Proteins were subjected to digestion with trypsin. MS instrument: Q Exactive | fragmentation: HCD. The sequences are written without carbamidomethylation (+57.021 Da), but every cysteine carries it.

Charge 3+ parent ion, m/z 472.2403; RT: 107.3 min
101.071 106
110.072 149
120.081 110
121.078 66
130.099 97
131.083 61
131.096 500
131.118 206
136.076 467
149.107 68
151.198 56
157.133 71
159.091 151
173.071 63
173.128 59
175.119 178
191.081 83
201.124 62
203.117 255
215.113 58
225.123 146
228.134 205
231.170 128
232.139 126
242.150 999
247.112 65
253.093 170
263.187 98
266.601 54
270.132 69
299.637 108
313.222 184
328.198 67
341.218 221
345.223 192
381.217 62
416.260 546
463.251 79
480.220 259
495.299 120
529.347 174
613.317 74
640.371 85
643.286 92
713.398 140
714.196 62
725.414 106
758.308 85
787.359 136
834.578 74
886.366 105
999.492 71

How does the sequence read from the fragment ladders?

The precursor at m/z 472.2403, charge 3+, has a neutral mass of 1413.699 Da.

y ladder, read from the C-terminal end, beginning with water plus a proton (19.018):
y1 175.119: +156.101 = R
y2 232.139: +57.020 = G
y3 345.223: +113.084 = L/I
y4 416.260: +71.037 = A
y5 529.347: +113.087 = L/I
What remains between the final y ion and the whole peptide (MH+)? 885.36 = an unread stretch

b series read N-terminus first; origin at a proton (1.007):
b2 253.093: +252.086 = tentatively D + H, order unknown
b4 480.220: +227.127 = tentatively A + R, or L/I + N, or Q + V, order unknown
b5 643.286: +163.066 = Y
b6 758.308: +115.022 = D
b7 886.366: +128.058 = Q

Partial sequence: {252.086}{227.127}YDQLALGR. Each L may be isoleucine.

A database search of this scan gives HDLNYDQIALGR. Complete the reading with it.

HD accounts for the 252.086 gap (calc. 252.086).
LN accounts for the 227.127 gap (calc. 227.127).
The peptide's calculated mass is 1413.700 Da.

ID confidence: 99%
What each peak is: y1 = 175.119; y2 = 232.139; y3 = 345.223; y4 = 416.260; y5 = 529.347; b2 = 253.093; b4 = 480.220; b5 = 643.286; b6 = 758.308; b7 = 886.366; y2-NH3 = 215.113; y3-NH3 = 328.198; y6-NH3 = 640.371; ALG internal = 242.150; immonium Q = 101.071; immonium H = 110.072; immonium Y = 136.076